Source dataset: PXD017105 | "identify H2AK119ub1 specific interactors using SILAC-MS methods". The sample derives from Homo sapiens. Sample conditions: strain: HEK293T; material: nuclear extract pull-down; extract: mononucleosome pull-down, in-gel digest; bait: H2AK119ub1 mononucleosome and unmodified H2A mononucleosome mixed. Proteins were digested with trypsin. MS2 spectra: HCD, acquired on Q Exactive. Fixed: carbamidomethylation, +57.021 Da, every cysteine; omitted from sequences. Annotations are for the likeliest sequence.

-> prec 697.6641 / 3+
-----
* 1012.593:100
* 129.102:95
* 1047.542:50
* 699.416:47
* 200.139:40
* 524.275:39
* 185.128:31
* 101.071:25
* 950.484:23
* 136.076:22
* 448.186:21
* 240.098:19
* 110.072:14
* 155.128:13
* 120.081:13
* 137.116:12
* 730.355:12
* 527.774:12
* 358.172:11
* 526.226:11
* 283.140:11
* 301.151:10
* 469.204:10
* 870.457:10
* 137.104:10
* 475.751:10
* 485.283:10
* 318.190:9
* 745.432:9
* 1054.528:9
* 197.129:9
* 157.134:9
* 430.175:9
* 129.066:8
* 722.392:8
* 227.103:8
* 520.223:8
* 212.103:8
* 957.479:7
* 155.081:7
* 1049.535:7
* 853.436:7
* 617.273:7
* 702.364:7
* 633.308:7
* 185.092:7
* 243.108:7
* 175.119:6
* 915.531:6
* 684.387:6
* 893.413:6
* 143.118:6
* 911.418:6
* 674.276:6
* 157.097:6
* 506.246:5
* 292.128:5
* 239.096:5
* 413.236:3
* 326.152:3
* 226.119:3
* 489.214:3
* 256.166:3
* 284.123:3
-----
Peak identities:
101.071 imm(Q)
136.076 imm(Y)
137.116 y1-H2O
155.081 b2-H2O
155.128 y1
226.119 internal-GAP
243.108 internal-GGQ
283.140 b3-H2O
284.123 b3-NH3
301.151 b3
318.190 y2
326.152 internal-PPM
430.175 b4-H2O
448.186 b4
469.204 internal-PEGGQ
475.751 y7 2+
489.214 internal-PPMY
520.223 internal-PMYQ
524.275 y8 2+
526.226 internal-PEGGQG
617.273 internal-PPMYQ
633.308 internal-PMYQL
674.276 b6
722.392 y5
730.355 internal-PPMYQL
853.436 y6
950.484 y7
1047.542 y8
Candidate: ATQM[Oxidation]PEGGQGAPPMYQLYK[Label:13C(6)15N(2)]
Est. probability: 99%
PTMs: oxidation on M4 and a heavy SILAC label on K19 | Precursor error: +0.6 ppm | Protein match: DNA-dependent protein kinase catalytic subunit (PRKDC, P78527) | Species: Homo sapiens